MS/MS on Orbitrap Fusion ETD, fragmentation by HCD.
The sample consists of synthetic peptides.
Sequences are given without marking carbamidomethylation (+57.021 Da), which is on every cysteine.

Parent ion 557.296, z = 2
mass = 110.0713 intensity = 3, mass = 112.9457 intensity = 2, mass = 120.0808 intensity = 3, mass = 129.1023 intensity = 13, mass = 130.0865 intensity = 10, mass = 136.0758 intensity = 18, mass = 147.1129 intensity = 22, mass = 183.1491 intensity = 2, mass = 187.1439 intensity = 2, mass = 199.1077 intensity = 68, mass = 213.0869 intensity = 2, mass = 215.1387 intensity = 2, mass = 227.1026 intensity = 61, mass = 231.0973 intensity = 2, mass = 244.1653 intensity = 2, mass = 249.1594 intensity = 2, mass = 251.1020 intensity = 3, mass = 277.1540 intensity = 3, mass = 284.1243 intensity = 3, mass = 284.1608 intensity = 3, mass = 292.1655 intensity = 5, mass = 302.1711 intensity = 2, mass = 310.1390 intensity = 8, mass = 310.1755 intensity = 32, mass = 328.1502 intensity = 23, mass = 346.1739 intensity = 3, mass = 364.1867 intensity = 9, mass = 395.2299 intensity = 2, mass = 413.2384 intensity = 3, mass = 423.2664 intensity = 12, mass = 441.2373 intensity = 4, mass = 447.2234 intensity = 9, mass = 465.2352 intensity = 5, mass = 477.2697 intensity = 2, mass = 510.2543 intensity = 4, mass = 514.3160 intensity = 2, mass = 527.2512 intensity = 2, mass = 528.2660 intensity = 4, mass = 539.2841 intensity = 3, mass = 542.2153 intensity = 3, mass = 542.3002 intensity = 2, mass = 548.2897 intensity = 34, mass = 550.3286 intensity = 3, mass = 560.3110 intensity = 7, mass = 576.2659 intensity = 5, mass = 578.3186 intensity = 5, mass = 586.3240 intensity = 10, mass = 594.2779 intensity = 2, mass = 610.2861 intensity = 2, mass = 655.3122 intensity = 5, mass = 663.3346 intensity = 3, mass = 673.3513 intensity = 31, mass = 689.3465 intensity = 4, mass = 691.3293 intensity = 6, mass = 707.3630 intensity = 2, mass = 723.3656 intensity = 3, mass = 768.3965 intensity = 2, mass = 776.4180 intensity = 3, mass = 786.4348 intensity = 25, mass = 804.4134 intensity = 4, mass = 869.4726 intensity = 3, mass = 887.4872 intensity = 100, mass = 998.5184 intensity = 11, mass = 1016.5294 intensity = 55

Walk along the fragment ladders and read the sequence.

From precursor m/z 557.296 and charge 2+, the neutral mass comes to 1112.577 Da.

The y series goes from the C-terminus, and its starting value is water plus a proton (19.018):
y1 147.1129: +128.0951 = K
y2 310.1755: +163.0626 = Y
y4 586.3240: +276.1485 = a gap consistent with L/I + Y
y5 673.3513: +87.0273 = S
y6 786.4348: +113.0835 = L/I
y7 887.4872: +101.0524 = T
y8 1016.5294: +129.0422 = E
End of the y ladder to MH+: 97.06 = P

b series | from N-terminus | start H+ (1.007):
b2 227.1026: +226.0953 = a gap consistent with E + P
b3 328.1502: +101.0476 = T
b4 441.2373: +113.0871 = L/I
b5 528.2660: +87.0287 = S
b6 691.3293: +163.0633 = Y
b7 804.4134: +113.0841 = L/I
From the last b ion up to MH+ less water: 291.16 = a gap consistent with K + Y

The peptide that matches is PETLSYLYK, with a calculated mass of 1112.575 Da. These steps cannot tell L from I.

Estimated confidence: secure, 99%
Peak annotations: 129.1023 (y1-H2O), 130.0865 (y1-NH3), 136.0758 (imm. Y), 147.1129 (y1), 187.1439 (internal TL-CO), 199.1077 (a2), 213.0869 (internal ET-H2O), 215.1387 (internal TL), 227.1026 (b2), 231.0973 (internal ET), 249.1594 (internal YL-CO), 251.1020 (internal SY), 277.1540 (internal YL), 284.1608 (internal TLS-H2O), 292.1655 (y2-H2O), 302.1711 (internal TLS), 310.1390 (b3-H2O), 310.1755 (y2), 328.1502 (b3), 346.1739 (internal LSY-H2O), 364.1867 (internal LSY), 413.2384 (a4), 441.2373 (b4), 465.2352 (internal TLSY), 477.2697 (internal LSYL), 510.2543 (b5-H2O), 527.2512 (internal SYLY), 528.2660 (b5), 548.2897 (precursor-H2O²⁺), 586.3240 (y4), 663.3346 (a6), 673.3513 (y5), 691.3293 (b6), 776.4180 (a7), 786.4348 (y6), 804.4134 (b7), 869.4726 (y7-H2O), 887.4872 (y7), 998.5184 (y8-H2O), 1016.5294 (y8)